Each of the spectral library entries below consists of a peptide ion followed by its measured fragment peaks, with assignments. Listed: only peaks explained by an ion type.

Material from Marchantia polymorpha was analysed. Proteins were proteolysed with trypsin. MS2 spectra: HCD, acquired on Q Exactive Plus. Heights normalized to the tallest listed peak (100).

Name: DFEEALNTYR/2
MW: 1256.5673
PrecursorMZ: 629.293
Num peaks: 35
102.055 6 imm. E
120.081 17 imm. F
136.076 3 imm. Y
175.119 10 y1
201.087 2 int. EA
228.133 1 int. LN
231.097 2 int. EE-CO
235.107 100 a2
241.082 4 int. EE-H2O
245.092 2 b2-H2O
249.123 2 int. FE-CO
259.092 10 int. EE
263.102 36 b2
277.118 4 int. FE
312.119 5 int. EEA-H2O
330.127 5 int. EEA
338.182 6 y2
374.134 3 b3-H2O
392.143 11 b3
439.229 9 y3
521.185 5 b4
535.263 1 y4-H2O
536.246 6 y4-NH3
553.271 28 y4
564.230 1 a5
592.224 4 b5
649.330 2 y5-NH3
666.355 29 y5
720.366 3 y6-NH3
737.393 43 y6
848.417 5 y7-H2O
866.434 46 y7
977.468 7 y8-H2O
978.456 3 y8-NH3
995.477 38 y8
Estimated probability: 0.99

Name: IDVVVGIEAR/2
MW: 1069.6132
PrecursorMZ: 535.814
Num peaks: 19
102.055 10 imm. E
158.092 7 y1-NH3
175.119 26 y1
201.123 24 a2
229.117 60 b2
246.156 21 y2
300.155 7 int. GIE
300.190 7 a3
314.169 12 int. DVV
328.185 54 b3
375.198 7 y3
399.259 9 a4
427.254 16 b4
488.282 9 y4
545.302 80 y5
644.370 100 y6
743.439 50 y7
842.507 31 y8
957.534 24 y9
Estimated probability: 0.99

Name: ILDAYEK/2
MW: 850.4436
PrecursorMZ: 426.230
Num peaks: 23
102.055 21 imm. E
129.102 59 y1-H2O
130.086 21 y1-NH3
136.076 94 imm. Y
147.113 47 y1
159.076 7 int. DA-CO
187.071 9 int. DA
199.180 100 a2
227.175 19 b2
229.117 10 int. LD
235.108 6 int. AY
258.145 26 y2-H2O
265.118 6 int. YE-CO
276.156 33 y2
293.113 14 int. YE
300.155 14 int. LDA
350.135 21 int. DAY
439.217 24 y3
479.177 7 int. DAYE
510.256 38 y4
625.282 100 y5
720.349 7 y6-H2O
738.365 85 y6
Estimated probability: 0.99